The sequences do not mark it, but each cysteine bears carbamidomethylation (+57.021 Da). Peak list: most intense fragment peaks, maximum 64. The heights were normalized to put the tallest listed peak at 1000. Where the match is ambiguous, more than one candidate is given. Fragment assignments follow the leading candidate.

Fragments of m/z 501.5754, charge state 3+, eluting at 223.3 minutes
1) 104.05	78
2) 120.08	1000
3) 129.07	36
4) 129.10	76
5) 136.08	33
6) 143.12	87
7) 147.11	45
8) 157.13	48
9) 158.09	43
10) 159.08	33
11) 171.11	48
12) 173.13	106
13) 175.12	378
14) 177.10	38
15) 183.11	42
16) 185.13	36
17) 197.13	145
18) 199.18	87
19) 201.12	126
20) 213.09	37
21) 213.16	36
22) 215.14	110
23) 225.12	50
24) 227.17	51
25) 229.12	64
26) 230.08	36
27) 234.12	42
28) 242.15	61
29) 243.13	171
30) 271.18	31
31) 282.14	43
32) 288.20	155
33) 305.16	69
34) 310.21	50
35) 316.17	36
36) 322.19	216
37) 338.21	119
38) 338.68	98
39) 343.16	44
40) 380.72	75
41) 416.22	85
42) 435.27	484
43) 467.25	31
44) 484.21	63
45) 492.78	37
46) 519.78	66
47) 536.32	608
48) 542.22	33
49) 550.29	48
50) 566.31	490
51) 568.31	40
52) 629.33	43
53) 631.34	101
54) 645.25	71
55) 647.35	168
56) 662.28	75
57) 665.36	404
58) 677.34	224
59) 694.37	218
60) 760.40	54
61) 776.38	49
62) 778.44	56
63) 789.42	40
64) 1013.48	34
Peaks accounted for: 175.12 = y1 +R | 322.19 = y2 +F | 435.27 = y3 +L | 566.31 = y4 +M | 694.37 = y5 +Q | 1013.48 = y8 +DGF | 229.12 = b2 +LD | 343.16 = b3 +N | 662.28 = b6 +FDG | 158.09 = y1-NH3 | 305.16 = y2-NH3 | 677.34 = y5-NH3 | 645.25 = b6-NH3 | 201.12 = a2 | 230.08 = int(DN) | 104.05 = Imm-M | 120.08 = Imm-F
First choice: LDNFDGFQMLFR
Probability correct: 99%
PTMs: none
Molecular formula: C69H99N17O19S
Calculated monoisotopic mass: 1501.7024 Da
Precursor error: +1.3 ppm
Explained intensity: 48%
Observed mass: 1501.704 Da
Stretches of unproven order: L1-D2, D5-G6

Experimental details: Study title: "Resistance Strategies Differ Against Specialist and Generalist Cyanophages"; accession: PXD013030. Recorded for this sample: organism: Synechococcus; treatment: cyanophage infection. The proteins underwent trypsin digestion. MS/MS on Q Exactive, fragmentation by HCD.